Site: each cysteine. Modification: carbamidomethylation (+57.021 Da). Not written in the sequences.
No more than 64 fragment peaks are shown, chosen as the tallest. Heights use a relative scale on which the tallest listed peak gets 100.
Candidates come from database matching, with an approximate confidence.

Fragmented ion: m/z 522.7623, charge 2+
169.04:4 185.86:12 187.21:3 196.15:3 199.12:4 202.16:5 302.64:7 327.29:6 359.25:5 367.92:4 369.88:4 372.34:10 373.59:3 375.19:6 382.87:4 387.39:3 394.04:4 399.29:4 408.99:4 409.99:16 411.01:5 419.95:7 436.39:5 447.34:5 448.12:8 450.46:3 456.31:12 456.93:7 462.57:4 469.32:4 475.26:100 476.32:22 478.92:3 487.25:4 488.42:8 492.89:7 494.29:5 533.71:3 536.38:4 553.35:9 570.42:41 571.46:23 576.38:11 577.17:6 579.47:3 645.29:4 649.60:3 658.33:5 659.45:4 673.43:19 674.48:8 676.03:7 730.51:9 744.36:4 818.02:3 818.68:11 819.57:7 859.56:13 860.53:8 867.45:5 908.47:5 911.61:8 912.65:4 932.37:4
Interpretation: GKWPTPPFD, probability 0.99
PTMs: none
Chemical formula: C51H69N11O13
Mass error: +2.3 ppm
Bond coverage: 5 of 8
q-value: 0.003
Precursor neutral mass: 1043.510 Da
Specificity: one end was not made by the enzyme
Ions assigned: 475.26 -> y4 | 570.42 -> b5 | 476.32 -> y4+i | 673.43 -> y6 | 859.56 -> y7 | 456.31 -> b8^2 | 576.38 -> y5 | 372.34 -> b3 | 553.35 -> b5-NH3 | 911.61 -> b8 | 674.48 -> y6+i | 860.53 -> y7+i | 912.65 -> b8+i | 469.32 -> b4

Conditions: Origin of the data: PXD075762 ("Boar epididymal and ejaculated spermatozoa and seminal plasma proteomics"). Biological source: Sus scrofa domesticus. Experimental condition: strain: Pietrain; material: ejaculated spermatozoa; health: mature fertile; fraction: gel band 19; extract: SDS extraction, SDS-PAGE in-gel tryptic digest. Proteins were digested with trypsin. Instrument used: LTQ Orbitrap Velos. Fragmentation used: CID. MS2 resolution: low (0.5 m/z tolerance).